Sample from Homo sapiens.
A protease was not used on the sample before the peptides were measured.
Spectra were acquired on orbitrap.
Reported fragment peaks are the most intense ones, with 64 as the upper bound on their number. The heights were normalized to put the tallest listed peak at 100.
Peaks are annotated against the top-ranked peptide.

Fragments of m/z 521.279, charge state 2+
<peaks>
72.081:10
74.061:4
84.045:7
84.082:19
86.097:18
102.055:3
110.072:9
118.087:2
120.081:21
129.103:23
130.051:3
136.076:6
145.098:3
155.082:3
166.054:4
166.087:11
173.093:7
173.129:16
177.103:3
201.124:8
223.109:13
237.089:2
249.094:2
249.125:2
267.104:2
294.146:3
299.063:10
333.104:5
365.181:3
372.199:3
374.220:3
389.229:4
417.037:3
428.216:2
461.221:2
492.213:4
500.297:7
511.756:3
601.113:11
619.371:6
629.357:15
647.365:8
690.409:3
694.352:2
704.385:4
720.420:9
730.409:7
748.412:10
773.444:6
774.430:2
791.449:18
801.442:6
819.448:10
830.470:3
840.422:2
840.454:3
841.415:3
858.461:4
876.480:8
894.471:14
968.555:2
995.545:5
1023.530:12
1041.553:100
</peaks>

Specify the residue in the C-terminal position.
Residue: phenylalanine (F).

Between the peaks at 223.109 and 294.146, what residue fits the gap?
A gap of 71.037 fits alanine (A), residue mass 71.037.

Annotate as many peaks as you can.
74.061 → imm. T
84.082 → imm. K-NH3
120.081 → imm. F
166.087 → y1
223.109 → y2
294.146 → y3
372.199 → b3
500.297 → b4
619.371 → a5
629.357 → b5-H2O
647.365 → b5
720.420 → a6
730.409 → b6-H2O
748.412 → b6
801.442 → b7-H2O
819.448 → b7
858.461 → b8-H2O
876.480 → b8
1041.553 → parent

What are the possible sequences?
RTNKFTAGF, confident, 99%